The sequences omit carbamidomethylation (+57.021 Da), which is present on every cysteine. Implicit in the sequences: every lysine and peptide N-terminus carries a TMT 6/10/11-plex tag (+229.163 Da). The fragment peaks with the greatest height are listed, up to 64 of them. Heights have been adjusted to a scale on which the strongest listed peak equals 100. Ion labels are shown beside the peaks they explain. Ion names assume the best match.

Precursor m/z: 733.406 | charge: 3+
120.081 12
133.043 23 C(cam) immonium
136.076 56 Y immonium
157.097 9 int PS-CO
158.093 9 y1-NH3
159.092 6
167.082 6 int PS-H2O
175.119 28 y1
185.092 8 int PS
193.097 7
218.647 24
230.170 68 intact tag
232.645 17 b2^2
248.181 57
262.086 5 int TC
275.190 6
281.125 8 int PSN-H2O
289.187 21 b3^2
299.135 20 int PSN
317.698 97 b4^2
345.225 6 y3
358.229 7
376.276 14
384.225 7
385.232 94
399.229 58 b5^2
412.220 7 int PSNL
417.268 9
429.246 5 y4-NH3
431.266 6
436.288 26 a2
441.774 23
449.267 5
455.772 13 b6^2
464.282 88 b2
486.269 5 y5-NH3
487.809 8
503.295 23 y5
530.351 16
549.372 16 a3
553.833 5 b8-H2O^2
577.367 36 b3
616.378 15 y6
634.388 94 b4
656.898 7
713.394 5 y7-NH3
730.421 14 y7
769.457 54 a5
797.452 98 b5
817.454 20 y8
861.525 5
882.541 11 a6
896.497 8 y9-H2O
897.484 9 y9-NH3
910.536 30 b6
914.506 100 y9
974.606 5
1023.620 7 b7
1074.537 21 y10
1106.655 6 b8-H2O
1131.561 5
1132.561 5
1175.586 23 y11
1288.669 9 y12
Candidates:
- PHLGYILTCPSNLGTGLR (prob. 99%)
Chemical formula: C95[13C]4H161N26[15N]O27S; Theoretical neutral mass: 2197.1880 Da; Cleavages seen: 14 of 17; Organism: Mus musculus; Precursor neutral mass: 2197.196 Da; Specificity: one end was not made by the enzyme; Order taken from the database: P1-H2, G14-T15, G16-L17

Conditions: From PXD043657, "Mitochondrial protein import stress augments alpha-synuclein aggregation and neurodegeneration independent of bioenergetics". The biological source of the sample is Mus musculus. Conditions of this sample: material: spinal cord, Triton X-100 insoluble fraction; extract: 0.5% Triton X-100 insoluble fraction. Digestion: trypsin. MS/MS acquired on Orbitrap Fusion Lumos.